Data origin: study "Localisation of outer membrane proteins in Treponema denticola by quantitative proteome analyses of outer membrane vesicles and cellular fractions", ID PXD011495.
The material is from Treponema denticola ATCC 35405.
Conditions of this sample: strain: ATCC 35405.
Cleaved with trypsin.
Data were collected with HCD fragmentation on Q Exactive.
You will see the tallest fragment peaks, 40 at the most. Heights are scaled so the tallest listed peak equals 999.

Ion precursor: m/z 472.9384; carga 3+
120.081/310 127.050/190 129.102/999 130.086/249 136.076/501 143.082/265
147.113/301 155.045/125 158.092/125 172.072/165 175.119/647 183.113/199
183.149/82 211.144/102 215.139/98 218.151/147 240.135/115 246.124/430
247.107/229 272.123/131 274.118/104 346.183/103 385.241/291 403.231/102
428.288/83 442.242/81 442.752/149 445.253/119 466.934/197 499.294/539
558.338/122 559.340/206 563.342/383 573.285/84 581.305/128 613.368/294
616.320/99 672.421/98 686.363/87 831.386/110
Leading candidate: QYKLDRPLVER 99%
Modified residues: none
Calculated monoisotopic mass: 1415.7885 Da
Mass error: +3.4 ppm
Intensity explained: 39%
Bonds covered: 7 of 10
Protein: Oligopeptide/dipeptide ABC transporter, permease protein (TDE_1073, Q73NS9)
Location: 73-83
Species: Treponema denticola
Measured neutral mass: 1415.793 Da
Order not fixed by the main ion series: Q1-Y2, P7-L8, V9-E10
Peak annotations:
120.081/310[none] 127.050/190[none] 129.102/999[none] 130.086/249[none] 136.076/501[Imm-Y] 143.082/265[none]
147.113/301[none] 155.045/125[none] 158.092/125[y1-NH3] 172.072/165[none] 175.119/647[y1] 183.113/199[none]
183.149/82[none] 211.144/102[none] 215.139/98[none] 218.151/147[none] 240.135/115[none] 246.124/430[none]
247.107/229[none] 272.123/131[none] 274.118/104[b2-H2O] 346.183/103[none] 385.241/291[y6^2] 403.231/102[y3]
428.288/83[none] 442.242/81[b7-H2O^2] 442.752/149[y7^2] 445.253/119[none] 466.934/197[parent-H2O^3] 499.294/539[y8^2]
558.338/122[none] 559.340/206[none] 563.342/383[y9^2] 573.285/84[none] 581.305/128[none] 613.368/294[y5]
616.320/99[none] 672.421/98[none] 686.363/87[none] 831.386/110[none]